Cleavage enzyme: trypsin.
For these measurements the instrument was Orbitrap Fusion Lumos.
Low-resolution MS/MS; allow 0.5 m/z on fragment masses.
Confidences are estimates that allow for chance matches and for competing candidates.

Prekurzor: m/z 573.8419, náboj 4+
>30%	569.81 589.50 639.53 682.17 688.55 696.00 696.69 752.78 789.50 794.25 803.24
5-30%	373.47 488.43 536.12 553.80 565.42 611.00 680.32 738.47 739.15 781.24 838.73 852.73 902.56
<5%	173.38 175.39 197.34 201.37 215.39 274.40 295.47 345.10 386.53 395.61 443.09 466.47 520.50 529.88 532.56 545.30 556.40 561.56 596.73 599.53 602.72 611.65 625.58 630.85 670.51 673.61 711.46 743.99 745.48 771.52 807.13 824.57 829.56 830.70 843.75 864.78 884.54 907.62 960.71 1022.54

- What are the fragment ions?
  175.39,y1+
295.47,y5++
373.47,y3+
466.47,b4+
488.43,y4+
536.12,b15+++
561.56,b10++
565.42,b5+
569.81,precursor-H2O++++
589.50,y5+
611.00,b11++
639.53,b12++
670.51,y6-H2O+
688.55,y6+
696.00,b13++
752.78,b14++
771.52,y7-H2O+
789.50,y7+
794.25,b15-H2O++
803.24,b15++
852.73,b8+ or b16++
864.78,y16++
902.56,y8+
960.71,b18++

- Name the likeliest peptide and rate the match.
  RLPVVDGDRLVGILTVTDVVR (prob. 99%)

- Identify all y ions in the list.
  y1, y3, y4, y5, y6, y7, y8 and y16.

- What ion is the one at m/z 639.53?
  The signal at m/z 639.53 is annotated b12++: the first 12 residues (RLPVVDGDRLVG), charge 2+.

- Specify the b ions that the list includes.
  b4, b5, b10, b11, b12, b13, b14, b15 and b18.